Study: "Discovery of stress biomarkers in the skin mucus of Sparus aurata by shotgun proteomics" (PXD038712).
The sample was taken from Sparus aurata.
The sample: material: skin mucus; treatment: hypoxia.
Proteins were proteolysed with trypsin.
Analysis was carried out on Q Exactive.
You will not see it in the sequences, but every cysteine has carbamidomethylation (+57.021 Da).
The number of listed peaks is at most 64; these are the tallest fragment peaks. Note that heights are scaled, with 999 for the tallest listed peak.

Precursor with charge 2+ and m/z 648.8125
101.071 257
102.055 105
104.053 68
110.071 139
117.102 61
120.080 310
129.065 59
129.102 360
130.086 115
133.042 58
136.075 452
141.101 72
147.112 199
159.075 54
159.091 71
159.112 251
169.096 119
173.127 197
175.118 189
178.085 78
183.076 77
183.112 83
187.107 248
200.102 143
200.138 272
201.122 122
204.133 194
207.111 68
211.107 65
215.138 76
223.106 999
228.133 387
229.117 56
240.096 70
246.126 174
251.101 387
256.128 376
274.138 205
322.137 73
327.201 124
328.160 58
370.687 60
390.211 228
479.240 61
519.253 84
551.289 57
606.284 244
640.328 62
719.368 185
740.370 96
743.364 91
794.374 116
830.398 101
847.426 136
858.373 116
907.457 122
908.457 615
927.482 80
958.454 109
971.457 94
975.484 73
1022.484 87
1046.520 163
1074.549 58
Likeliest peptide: SYAQQLSEWGK
Conf.: 0.99
Next best: nothing close
Mods: none
Bond coverage: 9 of 10
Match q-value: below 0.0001
Source protein: Protein kinase C and casein kinase substrate in neurons 2 (PACSIN2, A0A671VY08)
Protein positions: 53-63
Precursor neutral mass: 1295.610 Da
Peak identities: 101.071: Q immonium, 102.055: E immonium, 129.102: y1-H2O, 130.086: y1-NH3, 136.075: Y immonium, 147.112: y1, 159.091: W immonium, 187.107: y2-NH3, 204.133: y2, 223.106: a2, 251.101: b2, 322.137: b3, 328.160: int AQQ, 390.211: y3, 479.240: y8-H2O++, 519.253: y4, 606.284: y5, 719.368: y6, 830.398: y7-NH3, 847.426: y7, 958.454: y8-NH3, 975.484: y8, 1046.520: y9